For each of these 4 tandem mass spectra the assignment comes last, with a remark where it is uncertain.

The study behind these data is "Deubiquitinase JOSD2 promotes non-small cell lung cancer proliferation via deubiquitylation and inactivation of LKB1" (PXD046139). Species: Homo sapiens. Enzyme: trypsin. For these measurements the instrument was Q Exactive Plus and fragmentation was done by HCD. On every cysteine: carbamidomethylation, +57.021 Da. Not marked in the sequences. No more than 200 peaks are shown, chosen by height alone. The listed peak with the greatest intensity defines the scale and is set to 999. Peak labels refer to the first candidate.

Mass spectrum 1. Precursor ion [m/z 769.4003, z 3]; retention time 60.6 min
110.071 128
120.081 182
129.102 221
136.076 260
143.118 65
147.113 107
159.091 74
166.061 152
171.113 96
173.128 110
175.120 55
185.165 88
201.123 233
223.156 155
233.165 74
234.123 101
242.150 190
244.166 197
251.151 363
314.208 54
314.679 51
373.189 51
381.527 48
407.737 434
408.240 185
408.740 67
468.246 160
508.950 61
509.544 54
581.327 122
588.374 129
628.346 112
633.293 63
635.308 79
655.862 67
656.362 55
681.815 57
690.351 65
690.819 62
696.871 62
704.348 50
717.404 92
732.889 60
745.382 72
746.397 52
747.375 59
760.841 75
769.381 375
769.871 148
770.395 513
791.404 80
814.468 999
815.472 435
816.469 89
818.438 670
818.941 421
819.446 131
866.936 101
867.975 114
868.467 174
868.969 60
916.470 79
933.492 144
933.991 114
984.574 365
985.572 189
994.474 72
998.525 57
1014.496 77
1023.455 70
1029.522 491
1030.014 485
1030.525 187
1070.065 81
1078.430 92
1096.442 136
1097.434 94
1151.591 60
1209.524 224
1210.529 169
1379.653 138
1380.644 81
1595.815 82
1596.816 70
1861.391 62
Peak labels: 147.113 (y1); 588.374 (y6); 717.404 (y7); 814.468 (y8); 407.737 (y8(2+)); 984.574 (y10); 635.308 (b5); 1096.442 (b10); 1209.524 (b11); 1379.653 (b13); 129.102 (y1-H2O); 1078.430 (b10-H2O); 681.815 (b13-NH3(2+)); 242.150 (int GAL); 314.208 (int SLL); 468.246 (int PEGAL); 581.327 (int PEGALI); 120.081 (imm(F)); 408.240 (y8(2+) iso1); 408.740 (y8(2+) iso2); 815.472 (y8 iso1); 816.469 (y8 iso2); 985.572 (y10 iso1); 1210.529 (b11 iso1)
Candidate sequences:
* KEFETSN(deam)GDSLLGLPEGALISK [0.80]

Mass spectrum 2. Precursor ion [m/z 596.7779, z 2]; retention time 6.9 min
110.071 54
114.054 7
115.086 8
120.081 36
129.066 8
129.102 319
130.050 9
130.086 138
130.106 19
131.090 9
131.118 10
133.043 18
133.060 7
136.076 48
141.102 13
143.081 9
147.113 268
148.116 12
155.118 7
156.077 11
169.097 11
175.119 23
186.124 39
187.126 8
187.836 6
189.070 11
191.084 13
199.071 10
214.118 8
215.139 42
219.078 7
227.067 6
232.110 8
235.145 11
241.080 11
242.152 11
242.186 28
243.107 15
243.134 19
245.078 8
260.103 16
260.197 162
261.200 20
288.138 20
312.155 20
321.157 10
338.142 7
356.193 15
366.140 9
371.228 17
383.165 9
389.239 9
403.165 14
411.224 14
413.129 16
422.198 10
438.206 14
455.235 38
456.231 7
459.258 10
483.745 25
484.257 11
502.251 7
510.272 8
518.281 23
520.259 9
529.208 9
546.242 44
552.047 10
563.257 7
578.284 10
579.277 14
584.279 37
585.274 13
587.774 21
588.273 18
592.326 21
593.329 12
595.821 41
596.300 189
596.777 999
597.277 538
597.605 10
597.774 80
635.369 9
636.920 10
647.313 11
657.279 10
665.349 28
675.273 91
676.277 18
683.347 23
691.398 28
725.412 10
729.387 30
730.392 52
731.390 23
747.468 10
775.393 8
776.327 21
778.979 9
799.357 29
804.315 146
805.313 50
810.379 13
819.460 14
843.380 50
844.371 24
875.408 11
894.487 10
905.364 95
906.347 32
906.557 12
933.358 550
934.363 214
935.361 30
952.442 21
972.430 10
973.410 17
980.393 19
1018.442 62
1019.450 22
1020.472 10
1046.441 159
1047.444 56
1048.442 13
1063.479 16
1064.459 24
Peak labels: 147.113 (y1); 260.197 (y2); 389.239 (y3); 518.281 (y4); 483.745 (y7(2+)); 227.067 (b2); 383.165 (b3); 675.273 (b5); 338.142 (b5(2+)); 804.315 (b6); 933.358 (b7); 1046.441 (b8); 129.102 (y1-H2O); 130.086 (y1-NH3); 242.186 (y2-H2O); 371.228 (y3-H2O); 366.140 (b3-NH3); 529.208 (b4-NH3); 199.071 (a2); 905.364 (a7); 1018.442 (a8); 587.774 (precursor-H2O(2+)); 596.777 (precursor(2+)); 215.139 (int EI-CO); 243.134 (int EI); 136.076 (imm(Y)); 130.106 (y1-H2O iso1); 131.090 (y1-NH3 iso1); 148.116 (y1 iso1); 261.200 (y2 iso1); 588.273 (precursor-H2O(2+) iso1); 597.277 (precursor(2+) iso1); 597.774 (precursor(2+) iso2); 676.277 (b5 iso1); 805.313 (b6 iso1); 934.363 (b7 iso1); 935.361 (b7 iso2); 1019.450 (a8 iso1); 1047.444 (b8 iso1); 1048.442 (b8 iso2)
Candidate sequences:
* ED(-h2o)RYEEEIK [0.60]
* E(-h2o)DRYEEEIK [0.30]
Too few site-determining ions to place the modification firmly.
Taxon: Homo sapiens

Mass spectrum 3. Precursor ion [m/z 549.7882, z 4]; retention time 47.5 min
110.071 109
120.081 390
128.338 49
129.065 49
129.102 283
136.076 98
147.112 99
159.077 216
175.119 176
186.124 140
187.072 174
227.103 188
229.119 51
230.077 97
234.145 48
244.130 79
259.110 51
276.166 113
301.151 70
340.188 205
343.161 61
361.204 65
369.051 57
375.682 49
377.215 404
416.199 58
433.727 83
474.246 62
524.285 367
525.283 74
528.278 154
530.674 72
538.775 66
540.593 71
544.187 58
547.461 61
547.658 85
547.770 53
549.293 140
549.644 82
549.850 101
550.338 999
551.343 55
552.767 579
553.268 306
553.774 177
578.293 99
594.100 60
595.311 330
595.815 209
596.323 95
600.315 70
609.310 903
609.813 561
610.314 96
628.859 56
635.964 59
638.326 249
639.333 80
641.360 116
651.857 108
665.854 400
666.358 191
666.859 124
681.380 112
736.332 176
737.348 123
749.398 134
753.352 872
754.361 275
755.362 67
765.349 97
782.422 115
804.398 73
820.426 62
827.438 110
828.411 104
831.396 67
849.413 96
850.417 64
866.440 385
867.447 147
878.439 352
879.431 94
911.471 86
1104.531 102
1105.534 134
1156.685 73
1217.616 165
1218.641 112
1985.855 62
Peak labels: 175.119 (y1); 276.166 (y2); 377.215 (y3); 524.285 (y4); 638.326 (y5); 753.352 (y6); 866.440 (y7); 433.727 (y7(2+)); 600.315 (y15(3+)); 186.124 (b2); 301.151 (b3); 765.349 (b7); 878.439 (b8); 1104.531 (b10); 552.767 (b10(2+)); 1217.616 (b11); 609.310 (b11(2+)); 665.854 (b12(2+)); 736.332 (y6-NH3); 849.413 (y7-NH3); 828.411 (b15-NH3(2+)); 227.103 (int PE); 229.119 (int LN(deam)); 230.077 (int N(deam)N); 244.130 (int KD); 340.188 (int IPE); 343.161 (int LN(deam)N); 578.293 (int PTEHI); 681.380 (int PEIILN(deam)); 110.071 (imm(H)); 120.081 (imm(F)); 553.268 (b10(2+) iso1); 553.774 (b10(2+) iso2); 609.813 (b11(2+) iso1); 610.314 (b11(2+) iso2); 639.333 (y5 iso1); 666.358 (b12(2+) iso1); 666.859 (b12(2+) iso2); 754.361 (y6 iso1); 755.362 (y6 iso2); 850.417 (y7-NH3 iso1); 867.447 (y7 iso1); 1105.534 (b10 iso1)
Candidate sequences:
* GKDPTEHIPEIILN(deam)NFTTR [0.95]
* GKDPTEHIPEIILNN(deam)FTTR [0.05]
Too few site-determining ions to place the modification firmly.
Chemical formula: C97H154N26O32 | Backbone bonds with an ion: 14 of 18 | Taxon: Homo sapiens

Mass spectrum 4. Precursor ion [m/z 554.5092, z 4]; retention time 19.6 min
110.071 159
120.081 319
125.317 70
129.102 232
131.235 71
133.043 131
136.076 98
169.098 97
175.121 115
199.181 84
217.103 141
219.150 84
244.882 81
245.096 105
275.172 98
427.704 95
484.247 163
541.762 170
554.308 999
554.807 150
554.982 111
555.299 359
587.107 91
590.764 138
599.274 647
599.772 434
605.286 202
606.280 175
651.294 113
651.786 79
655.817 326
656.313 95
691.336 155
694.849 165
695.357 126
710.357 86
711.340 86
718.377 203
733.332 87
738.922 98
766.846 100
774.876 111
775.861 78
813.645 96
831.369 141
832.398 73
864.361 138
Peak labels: 175.121 (y1); 691.336 (y5); 427.704 (y6(2+)); 484.247 (y7(2+)); 541.762 (y8(2+)); 599.274 (y9(2+)); 655.817 (y10(2+)); 831.369 (b14(2+)); 590.764 (y9-NH3(2+)); 711.340 (y11-NH3(2+)); 775.861 (y12-NH3(2+)); 219.150 (a2); 110.071 (imm(H)); 120.081 (imm(F)); 136.076 (imm(Y)); 599.772 (y9(2+) iso1); 656.313 (y10(2+) iso1)
Candidate sequences:
* VFQGTDEQLN(deam)DLYHNHQR [0.90]
Chemical formula: C95H139N29O33 | Backbone bonds with an ion: 8 of 17 | Taxon: Homo sapiens